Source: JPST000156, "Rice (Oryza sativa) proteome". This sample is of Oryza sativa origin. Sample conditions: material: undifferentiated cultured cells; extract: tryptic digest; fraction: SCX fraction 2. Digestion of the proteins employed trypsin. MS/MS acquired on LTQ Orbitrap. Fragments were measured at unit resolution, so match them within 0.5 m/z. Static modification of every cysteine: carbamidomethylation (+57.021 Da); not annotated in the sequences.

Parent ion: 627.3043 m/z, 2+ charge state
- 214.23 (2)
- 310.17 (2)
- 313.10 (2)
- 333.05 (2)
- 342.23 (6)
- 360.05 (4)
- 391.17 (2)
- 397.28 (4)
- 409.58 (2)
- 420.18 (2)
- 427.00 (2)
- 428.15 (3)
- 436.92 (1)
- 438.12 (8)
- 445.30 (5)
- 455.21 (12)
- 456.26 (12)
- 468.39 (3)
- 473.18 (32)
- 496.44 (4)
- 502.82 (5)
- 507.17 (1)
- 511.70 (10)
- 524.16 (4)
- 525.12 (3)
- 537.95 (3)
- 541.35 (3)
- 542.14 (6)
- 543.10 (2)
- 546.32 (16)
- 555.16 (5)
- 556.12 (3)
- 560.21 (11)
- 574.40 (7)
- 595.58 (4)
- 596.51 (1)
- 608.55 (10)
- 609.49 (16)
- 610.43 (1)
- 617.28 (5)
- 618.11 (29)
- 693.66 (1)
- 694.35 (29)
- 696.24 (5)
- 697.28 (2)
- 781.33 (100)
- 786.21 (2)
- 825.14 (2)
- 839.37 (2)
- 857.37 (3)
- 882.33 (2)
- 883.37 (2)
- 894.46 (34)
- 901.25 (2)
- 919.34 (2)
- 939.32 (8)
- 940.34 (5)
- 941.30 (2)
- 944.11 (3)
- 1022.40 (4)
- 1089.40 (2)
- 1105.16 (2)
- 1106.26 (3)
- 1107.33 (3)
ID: SGSQISPEASYK (confidence 0.99)
Mods: none
Monoisotopic mass: 1252.5935 Da
Precursor error: +0.4 ppm
Cleavages seen: 8 of 11
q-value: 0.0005
Residues the ladder does not order: S1-G2, P7-A9
Peak labels:
310.17 → y2
342.23 → b4-H2O
360.05 → b4
397.28 → y3
445.30 → a5
455.21 → b5-H2O
456.26 → b5-NH3
473.18 → b5
511.70 → y9^2
542.14 → b6-H2O
543.10 → b6-H2O isotope
546.32 → y10-H2O^2
555.16 → y10^2
560.21 → b6
618.11 → prec-H2O^2
694.35 → y6
781.33 → y7
839.37 → b9-H2O
857.37 → b9
894.46 → y8
1022.40 → y9
1107.33 → b11